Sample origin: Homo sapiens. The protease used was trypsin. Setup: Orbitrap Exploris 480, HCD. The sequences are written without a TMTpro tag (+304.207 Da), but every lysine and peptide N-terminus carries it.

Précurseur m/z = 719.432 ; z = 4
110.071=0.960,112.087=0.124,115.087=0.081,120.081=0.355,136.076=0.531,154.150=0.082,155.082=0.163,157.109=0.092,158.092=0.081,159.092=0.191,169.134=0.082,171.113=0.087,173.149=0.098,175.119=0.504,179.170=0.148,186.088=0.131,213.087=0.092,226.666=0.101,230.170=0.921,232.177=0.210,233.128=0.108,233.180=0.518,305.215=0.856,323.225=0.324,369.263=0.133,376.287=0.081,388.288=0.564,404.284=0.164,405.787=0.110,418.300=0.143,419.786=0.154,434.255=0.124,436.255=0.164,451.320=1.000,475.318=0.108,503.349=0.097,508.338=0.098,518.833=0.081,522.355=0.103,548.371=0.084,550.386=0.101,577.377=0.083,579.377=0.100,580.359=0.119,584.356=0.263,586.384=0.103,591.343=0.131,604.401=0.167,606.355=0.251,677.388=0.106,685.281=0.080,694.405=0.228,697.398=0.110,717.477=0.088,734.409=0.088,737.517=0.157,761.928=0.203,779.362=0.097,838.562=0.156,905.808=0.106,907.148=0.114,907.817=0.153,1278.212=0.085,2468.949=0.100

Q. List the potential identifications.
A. KTPPTMEEILKNEK 99%

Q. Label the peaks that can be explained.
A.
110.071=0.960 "?",112.087=0.124 "?",115.087=0.081 "?",120.081=0.355 "?",136.076=0.531 "?",154.150=0.082 "?",155.082=0.163 "?",157.109=0.092 "?",158.092=0.081 "?",159.092=0.191 "?",169.134=0.082 "?",171.113=0.087 "?",173.149=0.098 "?",175.119=0.504 "?",179.170=0.148 "?",186.088=0.131 "?",213.087=0.092 "?",226.666=0.101 "?",230.170=0.921 "?",232.177=0.210 "?",233.128=0.108 "?",233.180=0.518 "?",305.215=0.856 "whole tag",323.225=0.324 "?",369.263=0.133 "b1²⁺",376.287=0.081 "?",388.288=0.564 "?",404.284=0.164 "?",405.787=0.110 "?",418.300=0.143 "?",419.786=0.154 "b2²⁺",434.255=0.124 "?",436.255=0.164 "?",451.320=1.000 "y1",475.318=0.108 "?",503.349=0.097 "?",508.338=0.098 "?",518.833=0.081 "?",522.355=0.103 "?",548.371=0.084 "?",550.386=0.101 "?",577.377=0.083 "?",579.377=0.100 "?",580.359=0.119 "y2",584.356=0.263 "?",586.384=0.103 "?",591.343=0.131 "?",604.401=0.167 "?",606.355=0.251 "?",677.388=0.106 "y3-NH3",685.281=0.080 "?",694.405=0.228 "y3",697.398=0.110 "b7²⁺",717.477=0.088 "?",734.409=0.088 "?",737.517=0.157 "b1",761.928=0.203 "b8²⁺",779.362=0.097 "?",838.562=0.156 "b2",905.808=0.106 "?",907.148=0.114 "?",907.817=0.153 "?",1278.212=0.085 "?",2468.949=0.100 "?"

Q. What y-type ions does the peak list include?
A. y1, y2 and y3.

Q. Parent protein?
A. NADH dehydrogenase [ubiquinone] 1 alpha subcomplex assembly factor 2 (NDUFAF2, Q8N183), residues 80 to 93.